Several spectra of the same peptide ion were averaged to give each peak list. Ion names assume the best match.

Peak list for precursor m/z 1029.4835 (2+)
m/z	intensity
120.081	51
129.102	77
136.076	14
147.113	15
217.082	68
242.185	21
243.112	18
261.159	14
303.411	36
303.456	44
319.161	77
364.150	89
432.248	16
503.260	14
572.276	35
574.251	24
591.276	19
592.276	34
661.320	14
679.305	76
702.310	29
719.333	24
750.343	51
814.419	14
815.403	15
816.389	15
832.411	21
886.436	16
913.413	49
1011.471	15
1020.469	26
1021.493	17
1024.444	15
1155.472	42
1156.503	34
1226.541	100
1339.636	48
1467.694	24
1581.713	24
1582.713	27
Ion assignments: 120.08 imm F; 136.08 imm Y; 217.08 b2; 242.19 int LK; 243.11 int NQ; 261.16 int FL; 319.16 y3; 364.15 b3; 432.25 y4; 503.26 int FLNQ; 574.25 b5-NH3; 591.28 b5; 592.28 y5; 679.31 y6; 702.31 b6-NH3; 719.33 b6; 750.34 y7; 814.42 b7-H2O; 815.40 b7-NH3; 832.41 b7; 886.44 b8-NH3; 913.41 y8; 1020.47 parent-H2O^2; 1024.44 y9-NH3; 1226.54 y11; 1339.64 y12; 1467.69 y13; 1581.71 y14; 1582.71 y14+i
Proposed peptide: SEFLNQLANQYASC[Carbamidomethyl]LKGD
Confidence: confident
Lower-ranked matches: none
PTMs: carbamidomethylation on C14; Elemental formula: C88H136N24O31S; Matched intensity: 75%; Stretches of unproven order: S1-E2, A8-Q10, K16-D18

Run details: Material from Escherichia coli was analysed. Fragmented by HCD.